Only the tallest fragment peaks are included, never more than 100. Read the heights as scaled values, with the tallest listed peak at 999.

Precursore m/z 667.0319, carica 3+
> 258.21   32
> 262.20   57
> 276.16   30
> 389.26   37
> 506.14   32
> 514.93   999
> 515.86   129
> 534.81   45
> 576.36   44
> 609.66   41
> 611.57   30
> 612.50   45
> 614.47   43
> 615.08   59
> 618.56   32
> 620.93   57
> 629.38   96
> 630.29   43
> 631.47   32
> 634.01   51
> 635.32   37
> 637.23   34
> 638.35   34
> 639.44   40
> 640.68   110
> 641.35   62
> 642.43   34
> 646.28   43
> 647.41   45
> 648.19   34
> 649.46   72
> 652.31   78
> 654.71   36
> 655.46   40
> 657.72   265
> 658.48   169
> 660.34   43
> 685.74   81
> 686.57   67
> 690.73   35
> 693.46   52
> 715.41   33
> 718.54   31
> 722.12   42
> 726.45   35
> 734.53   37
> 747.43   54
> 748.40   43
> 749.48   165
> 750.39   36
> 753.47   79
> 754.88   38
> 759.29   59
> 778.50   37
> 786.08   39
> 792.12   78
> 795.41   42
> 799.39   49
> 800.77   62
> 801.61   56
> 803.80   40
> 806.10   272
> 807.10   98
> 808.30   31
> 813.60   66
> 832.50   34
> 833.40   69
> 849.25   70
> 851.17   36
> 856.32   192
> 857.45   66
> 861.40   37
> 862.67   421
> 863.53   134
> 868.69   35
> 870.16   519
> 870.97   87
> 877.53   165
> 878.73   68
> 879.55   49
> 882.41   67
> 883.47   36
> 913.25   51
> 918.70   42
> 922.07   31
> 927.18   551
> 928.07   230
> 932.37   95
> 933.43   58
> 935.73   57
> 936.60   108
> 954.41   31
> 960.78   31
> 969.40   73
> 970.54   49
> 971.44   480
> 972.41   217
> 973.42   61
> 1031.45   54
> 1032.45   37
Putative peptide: RLETEINDLREQLLEK
Match probability: 0.99
Mods: none | Calculated monoisotopic mass: 1998.0746 Da | Protein match: Myosin heavy chain, non-muscle (CGI_10008717, K1QXX7) | Residues: 823-838 | Observed mass: 1998.074 Da | Order not shown by the fragments: R1-N7, L9-Q12
Ions assigned: 276.16 y2 | 389.26 y3 | 514.93 y8++ | 629.38 b5 or y10++ | 685.74 y11++ or b11++ | 749.48 b12++ | 806.10 b13++ | 856.32 b7 | 857.45 b7 13C | 862.67 b14++ | 927.18 b15++ | 971.44 b8 | 972.41 b8 13C

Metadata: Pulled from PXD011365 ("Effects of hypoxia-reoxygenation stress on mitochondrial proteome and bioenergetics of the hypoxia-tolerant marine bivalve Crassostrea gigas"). Species: Magallana gigas. Recorded for this sample: material: gill mitochondria; extract: phosphoprotein-enriched mitochondrial proteins. Cleavage enzyme: trypsin. Expect fragment mass errors of up to 0.5 m/z.